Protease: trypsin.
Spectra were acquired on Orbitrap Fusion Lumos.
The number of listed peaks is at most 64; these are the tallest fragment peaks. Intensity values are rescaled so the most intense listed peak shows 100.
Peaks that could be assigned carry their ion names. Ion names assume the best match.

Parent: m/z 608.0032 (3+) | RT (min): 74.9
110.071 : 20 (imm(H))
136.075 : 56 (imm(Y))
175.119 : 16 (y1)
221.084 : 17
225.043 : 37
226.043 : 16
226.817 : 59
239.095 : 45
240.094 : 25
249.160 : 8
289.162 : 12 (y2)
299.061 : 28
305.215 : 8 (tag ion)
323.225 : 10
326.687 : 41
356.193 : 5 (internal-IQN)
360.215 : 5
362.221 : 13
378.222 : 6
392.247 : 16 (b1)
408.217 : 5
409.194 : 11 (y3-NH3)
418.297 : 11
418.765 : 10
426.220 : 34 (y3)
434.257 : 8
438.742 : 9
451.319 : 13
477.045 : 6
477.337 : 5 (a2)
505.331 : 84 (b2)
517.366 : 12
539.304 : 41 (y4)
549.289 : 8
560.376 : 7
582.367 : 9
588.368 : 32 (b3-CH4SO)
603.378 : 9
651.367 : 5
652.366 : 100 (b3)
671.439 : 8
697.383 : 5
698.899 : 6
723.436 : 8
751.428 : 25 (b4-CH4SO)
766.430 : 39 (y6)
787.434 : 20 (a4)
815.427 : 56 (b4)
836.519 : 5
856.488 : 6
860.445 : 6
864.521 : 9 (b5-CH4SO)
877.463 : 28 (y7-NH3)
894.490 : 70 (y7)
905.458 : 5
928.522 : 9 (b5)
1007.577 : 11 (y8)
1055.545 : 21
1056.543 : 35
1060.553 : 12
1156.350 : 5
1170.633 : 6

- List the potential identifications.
  (+304.21)-SLM(+15.99)YIQNIIHNR (0.99)

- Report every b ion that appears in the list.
  b1, b2, b3, b4 and b5.